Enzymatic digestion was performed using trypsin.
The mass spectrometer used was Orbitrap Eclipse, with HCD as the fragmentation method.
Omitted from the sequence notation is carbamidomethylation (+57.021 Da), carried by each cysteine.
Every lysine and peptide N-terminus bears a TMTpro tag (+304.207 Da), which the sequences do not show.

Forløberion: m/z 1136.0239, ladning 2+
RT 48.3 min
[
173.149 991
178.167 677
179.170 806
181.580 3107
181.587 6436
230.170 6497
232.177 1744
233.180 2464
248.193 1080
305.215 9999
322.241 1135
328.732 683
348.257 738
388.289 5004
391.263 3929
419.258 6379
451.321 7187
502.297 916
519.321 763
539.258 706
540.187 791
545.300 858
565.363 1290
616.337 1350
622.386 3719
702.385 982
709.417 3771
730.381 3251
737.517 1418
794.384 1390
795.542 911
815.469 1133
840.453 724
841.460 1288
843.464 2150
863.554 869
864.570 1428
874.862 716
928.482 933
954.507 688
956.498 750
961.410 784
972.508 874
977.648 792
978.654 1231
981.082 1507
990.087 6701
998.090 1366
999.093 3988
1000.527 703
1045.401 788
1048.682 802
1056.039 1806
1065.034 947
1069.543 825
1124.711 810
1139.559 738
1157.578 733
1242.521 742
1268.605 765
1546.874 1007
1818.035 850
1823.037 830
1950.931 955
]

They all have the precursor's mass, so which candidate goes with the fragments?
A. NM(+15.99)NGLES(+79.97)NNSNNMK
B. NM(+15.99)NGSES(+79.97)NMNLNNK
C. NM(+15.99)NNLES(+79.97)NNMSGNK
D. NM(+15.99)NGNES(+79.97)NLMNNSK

Which one? C, NM(+15.99)NNLES(+79.97)NNMSGNK. For the b and y ions, the match counts are 2 for A, 3 for B, 8 for C and 2 for D.

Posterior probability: 99%
Marked peaks: y1 (451.32); y2 (565.36); y3 (622.39); y4 (709.42); y5 (840.45); y6 (954.51); b1 (419.26); b4 (794.38); b2-CH4SO (502.30); b3-CH4SO (616.34); b4-CH4SO (730.38); b5-CH4SO (843.46); b6-CH4SO (972.51); a1 (391.26); whole tag (305.22)